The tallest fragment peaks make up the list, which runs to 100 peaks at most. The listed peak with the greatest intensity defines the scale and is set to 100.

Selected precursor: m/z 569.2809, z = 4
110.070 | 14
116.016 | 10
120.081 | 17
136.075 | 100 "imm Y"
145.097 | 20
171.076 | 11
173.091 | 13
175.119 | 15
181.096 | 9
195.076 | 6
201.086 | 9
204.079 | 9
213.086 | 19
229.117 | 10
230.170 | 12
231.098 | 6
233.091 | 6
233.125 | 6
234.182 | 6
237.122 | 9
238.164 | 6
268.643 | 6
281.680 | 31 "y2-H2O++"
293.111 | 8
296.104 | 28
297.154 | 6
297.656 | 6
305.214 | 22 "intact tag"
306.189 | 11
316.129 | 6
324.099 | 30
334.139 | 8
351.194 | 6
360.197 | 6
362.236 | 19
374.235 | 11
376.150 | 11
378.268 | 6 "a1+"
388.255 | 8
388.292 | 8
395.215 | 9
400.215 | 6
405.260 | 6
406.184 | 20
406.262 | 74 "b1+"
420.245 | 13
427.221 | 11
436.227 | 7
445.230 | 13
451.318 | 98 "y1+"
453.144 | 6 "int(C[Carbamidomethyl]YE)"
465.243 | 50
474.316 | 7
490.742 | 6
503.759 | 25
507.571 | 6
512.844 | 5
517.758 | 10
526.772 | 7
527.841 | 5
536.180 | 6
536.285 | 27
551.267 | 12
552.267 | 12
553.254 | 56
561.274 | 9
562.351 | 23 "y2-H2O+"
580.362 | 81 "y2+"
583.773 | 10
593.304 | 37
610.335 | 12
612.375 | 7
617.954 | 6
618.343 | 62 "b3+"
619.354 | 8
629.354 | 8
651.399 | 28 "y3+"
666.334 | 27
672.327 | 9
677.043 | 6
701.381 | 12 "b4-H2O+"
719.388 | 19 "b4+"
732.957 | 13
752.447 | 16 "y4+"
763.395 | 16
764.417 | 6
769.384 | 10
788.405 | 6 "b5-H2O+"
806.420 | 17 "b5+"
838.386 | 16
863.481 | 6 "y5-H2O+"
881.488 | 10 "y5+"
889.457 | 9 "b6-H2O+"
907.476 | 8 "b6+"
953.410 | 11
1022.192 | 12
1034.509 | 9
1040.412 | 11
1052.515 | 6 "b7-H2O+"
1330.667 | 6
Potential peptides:
1. [TMTpro]-TPDTSTYC[Carbamidomethyl]YETAEK[TMTpro] (confidence 0.99)
Formula: C86[13C]14H154N18[15N]4O35S; Monoisotopic mass: 2273.1019 Da; Precursor error: -3.2 ppm; Intensity explained: 40%; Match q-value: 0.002; Source protein: Microtubule-associated protein 1B (MAP1B, P46821); Position in protein: 2034-2047; Observed mass: 2273.094 Da

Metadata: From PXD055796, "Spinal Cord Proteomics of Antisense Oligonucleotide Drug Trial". The sample was prepared from Homo sapiens. Sample details: run type: fraction series; material: spinal cord tissue; extract: high-pH reversed-phase peptide fraction; fraction: 55. The enzyme used for digestion was trypsin. The fragmentation method was HCD, and the measurements were made on Orbitrap Astral.